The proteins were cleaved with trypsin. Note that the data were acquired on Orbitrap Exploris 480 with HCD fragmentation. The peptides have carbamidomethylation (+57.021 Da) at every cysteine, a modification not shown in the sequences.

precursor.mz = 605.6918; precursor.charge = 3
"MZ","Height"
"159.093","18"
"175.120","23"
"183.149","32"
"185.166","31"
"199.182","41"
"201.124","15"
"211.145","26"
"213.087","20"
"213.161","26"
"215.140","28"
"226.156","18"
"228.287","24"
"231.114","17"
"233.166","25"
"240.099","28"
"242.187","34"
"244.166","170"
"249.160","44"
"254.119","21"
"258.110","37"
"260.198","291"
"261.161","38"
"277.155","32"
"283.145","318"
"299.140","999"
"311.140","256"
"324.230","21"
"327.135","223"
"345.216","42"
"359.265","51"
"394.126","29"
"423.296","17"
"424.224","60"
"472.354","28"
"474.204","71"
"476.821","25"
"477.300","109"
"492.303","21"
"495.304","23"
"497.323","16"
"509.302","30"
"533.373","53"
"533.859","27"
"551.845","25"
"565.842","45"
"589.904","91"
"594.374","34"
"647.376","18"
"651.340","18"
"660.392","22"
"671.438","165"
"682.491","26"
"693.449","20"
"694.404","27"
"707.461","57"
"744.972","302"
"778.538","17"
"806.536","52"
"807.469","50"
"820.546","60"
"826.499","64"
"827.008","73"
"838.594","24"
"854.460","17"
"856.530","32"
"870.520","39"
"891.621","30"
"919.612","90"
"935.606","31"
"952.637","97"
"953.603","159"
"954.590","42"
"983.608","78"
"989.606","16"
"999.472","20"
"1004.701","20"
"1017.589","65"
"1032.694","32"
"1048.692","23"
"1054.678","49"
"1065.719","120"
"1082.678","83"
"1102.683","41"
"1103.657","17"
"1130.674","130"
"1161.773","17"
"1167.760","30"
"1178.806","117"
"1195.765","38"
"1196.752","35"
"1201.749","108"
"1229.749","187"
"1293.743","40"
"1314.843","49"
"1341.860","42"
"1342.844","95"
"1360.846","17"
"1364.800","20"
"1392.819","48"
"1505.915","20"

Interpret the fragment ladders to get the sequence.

For precursor m/z 605.6918 and charge 3+: neutral mass 1814.054 Da.

From the C-terminus, the y series, with water plus one proton (19.018) as its origin:
y2 260.198: +241.180 = a gap consistent with K + L/I
y3 359.265: +99.067 = V
y4 472.354: +113.089 = L/I
y6 682.491: +210.137 = a gap consistent with L/I + P
y7 838.594: +156.103 = R
y8 952.637: +114.043 = N
y9 1065.719: +113.082 = L/I
y10 1178.806: +113.087 = L/I
y11 1341.860: +163.054 = Y
Intact peptide (MH+) less the final y ion: 473.20 = an unresolved gap

b ions: N-terminus first, starting mass one proton (1.007):
b2 327.135: +326.128 = maybe Y + Y
b3 474.204: +147.069 = F

The steps fix {326.128}FYLLNR{210.137}LV{241.180}, where a mass stands for residues that they leave open. Leu and Ile weigh the same, so both are written L.

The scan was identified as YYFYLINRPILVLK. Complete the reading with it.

YY weighs 326.127, for the gap of 326.128.
PI weighs 210.137, for the gap of 210.137.
LK weighs 241.179, for the gap of 241.180.
The whole peptide comes to 1814.049 Da, against 1814.054 measured.

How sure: secure, 99%
Fragment assignments:
* 183.149 = internal-PI-28
* 185.166 = internal-LV-28
* 211.145 = internal-PI
* 213.161 = internal-LV
* 242.187 = y2-18
* 249.160 = internal-YL-28
* 260.198 = y2
* 277.155 = internal-YL
* 283.145 = internal-YF-28
* 299.140 = a2
* 311.140 = internal-YF
* 324.230 = internal-PIL
* 327.135 = b2
* 359.265 = y3
* 423.296 = internal-PILV
* 424.224 = internal-FYL
* 472.354 = y4
* 474.204 = b3
* 476.821 = y8^2
* 497.323 = internal-LINR
* 589.904 = y10^2
* 671.438 = y11^2
* 682.491 = y6
* 744.972 = y12^2
* 826.499 = y13^2
* 838.594 = y7
* 935.606 = y8-17
* 952.637 = y8
* 1048.692 = y9-17
* 1065.719 = y9
* 1161.773 = y10-17
* 1178.806 = y10
* 1341.860 = y11